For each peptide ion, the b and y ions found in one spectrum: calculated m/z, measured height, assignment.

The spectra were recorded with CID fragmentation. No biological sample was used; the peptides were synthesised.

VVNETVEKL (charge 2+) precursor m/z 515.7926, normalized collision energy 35
199.144	24	b_2
244.658	3	y_4^2+
260.197	13	y_2
313.187	6	b_3
389.239	10	y_3
416.724	7	y_7^2+
442.230	10	b_4
450.245	33	b_8^2+
466.258	3	y_8^2+
488.308	10	y_4
543.277	7	b_5
589.356	14	y_5
642.346	10	b_6
718.398	11	y_6
771.388	27	b_7
832.441	100	y_7
899.483	20	b_8
931.509	4	y_8

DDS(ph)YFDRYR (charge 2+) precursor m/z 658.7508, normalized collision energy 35
338.182	4	y_2
378.693	4	y_5^2+
460.225	32	y_6^2+
494.283	55	y_3
543.724	27	y_7^2+
561.123	2	b_4
601.237	100	y_8^2+
609.310	2	y_4
708.191	2	b_5
756.379	2	y_5
823.218	5	b_6
979.319	2	b_7
1142.383	1	b_8

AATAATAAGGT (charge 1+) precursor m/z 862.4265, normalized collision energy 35
315.166	1	b_4
376.183	1	y_5
386.203	10	b_5
477.230	16	y_6
487.251	14	b_6
548.267	10	y_7
558.288	43	b_7
619.305	4	y_8
629.325	96	b_8
686.347	71	b_9
720.352	9	y_9
743.368	100	b_10
791.389	3	y_10

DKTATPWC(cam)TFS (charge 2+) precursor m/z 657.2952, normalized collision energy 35
244.129	2	b_2
253.118	2	y_2
345.177	2	b_3
354.166	2	y_3
416.214	8	b_4
514.197	6	y_4
517.262	65	b_5
531.240	1	b_9^2+
599.782	6	y_10^2+
604.774	29	b_10^2+
614.314	2	b_6
700.276	2	y_5
797.329	100	y_6
800.394	7	b_7
898.376	15	y_7
960.424	6	b_8
969.413	1	y_8
1061.472	5	b_9
1070.461	6	y_9

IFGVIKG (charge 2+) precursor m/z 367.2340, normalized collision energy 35
204.134	2	y_2
261.160	43	b_2
310.692	1	y_6^2+
317.218	7	y_3
318.181	3	b_3
329.718	7	b_6^2+
416.287	2	y_4
417.250	5	b_4
473.308	100	y_5
530.334	3	b_5
620.377	8	y_6

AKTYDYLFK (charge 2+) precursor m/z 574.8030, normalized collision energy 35
200.139	19	b_2
285.668	1	y_4^2+
294.181	12	y_2
301.187	8	b_3
371.674	6	b_6^2+
407.265	3	y_3
424.713	2	y_6^2+
428.216	8	b_7^2+
464.250	3	b_4
475.237	3	y_7^2+
501.750	5	b_8^2+
539.284	16	y_8^2+
570.329	6	y_4
685.356	6	y_5
742.341	2	b_6
848.419	36	y_6
855.425	6	b_7
949.467	100	y_7
1002.493	11	b_8

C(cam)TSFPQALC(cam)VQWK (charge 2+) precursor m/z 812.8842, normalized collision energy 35
262.086	6	b_2
333.192	6	y_2
349.118	5	b_3
417.221	20	y_6^2+
461.251	7	y_3
496.186	8	b_4
516.768	3	y_8^2+
560.319	9	y_4
565.295	10	y_9^2+
593.239	3	b_5
638.829	3	y_10^2+
682.345	10	y_11^2+
720.350	28	y_5
721.297	16	b_6
732.869	11	y_12^2+
792.334	10	b_7
833.434	10	y_6
904.471	12	y_7
905.419	15	b_8
1032.530	3	y_8
1065.449	2	b_9
1129.582	100	y_9
1164.518	8	b_10
1276.651	9	y_10
1292.576	6	b_11
1363.683	10	y_11
1478.656	6	b_12

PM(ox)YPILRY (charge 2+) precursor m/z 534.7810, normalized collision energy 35
182.081	32	y_1
245.095	39	b_2
282.679	3	y_4^2+
331.205	3	y_5^2+
338.182	9	y_2
408.159	33	b_3
412.737	10	y_6^2+
444.244	100	b_7^2+
451.266	7	y_3
486.255	6	y_7^2+
505.212	3	b_4
564.350	4	y_4
618.296	6	b_5
661.403	87	y_5
731.380	5	b_6
824.466	82	y_6
887.481	26	b_7
971.502	8	y_7

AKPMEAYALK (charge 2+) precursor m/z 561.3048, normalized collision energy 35
200.139	11	b_2
461.739	36	y_8^2+
525.786	2	y_9^2+
694.377	3	y_6
825.417	2	y_7
922.470	100	y_8
975.497	2	b_9

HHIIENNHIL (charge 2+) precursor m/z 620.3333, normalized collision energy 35
245.186	2	y_2
275.125	16	b_2
370.190	8	y_6^2+
382.245	2	y_3
388.209	5	b_3
429.714	5	b_7^2+
496.288	2	y_4
498.244	75	b_8^2+
501.293	4	b_4
551.804	20	y_9^2+
554.786	100	b_9^2+
610.331	3	y_5
630.336	2	b_5
739.373	4	y_6
744.379	1	b_6
852.457	12	y_7
858.422	6	b_7
965.541	23	y_8
995.481	6	b_8
1102.600	2	y_9

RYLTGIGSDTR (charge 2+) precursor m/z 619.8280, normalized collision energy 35
276.167	58	y_2
704.409	2	b_6
705.353	1	y_7
919.484	2	y_9
963.489	100	b_9
1082.548	3	y_10